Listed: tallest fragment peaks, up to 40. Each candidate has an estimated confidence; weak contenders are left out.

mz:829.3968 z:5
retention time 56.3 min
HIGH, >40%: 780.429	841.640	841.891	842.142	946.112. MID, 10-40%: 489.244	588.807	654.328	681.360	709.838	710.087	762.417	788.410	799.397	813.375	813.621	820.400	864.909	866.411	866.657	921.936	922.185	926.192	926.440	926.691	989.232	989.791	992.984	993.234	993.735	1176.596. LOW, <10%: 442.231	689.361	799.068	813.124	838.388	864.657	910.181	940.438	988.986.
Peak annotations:
489.244 y4
689.361 y6
946.112 y26³⁺
989.791 y27³⁺
442.231 b5
681.360 b8
780.429 b9
1176.596 b13
762.417 b9-H2O
Plausible peptides:
1. SGPLSPAAVPGNQMPPRPPSGQSDSIMHPSM[+15.9949]NQSSIAQDR [35%]
2. SGPLSPAAVPGNQMPPRPPSGQSDSIM[+15.9949]HPSMNQSSIAQDR [20%]
The fragments leave the site open.
Precursor neutral mass: 4141.948 Da

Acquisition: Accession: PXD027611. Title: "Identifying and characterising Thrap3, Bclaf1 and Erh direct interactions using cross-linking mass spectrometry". Sampled organism(s): Mus musculus. Enzyme: trypsin. For these measurements the instrument was Orbitrap Fusion Lumos and fragmentation was done by CID.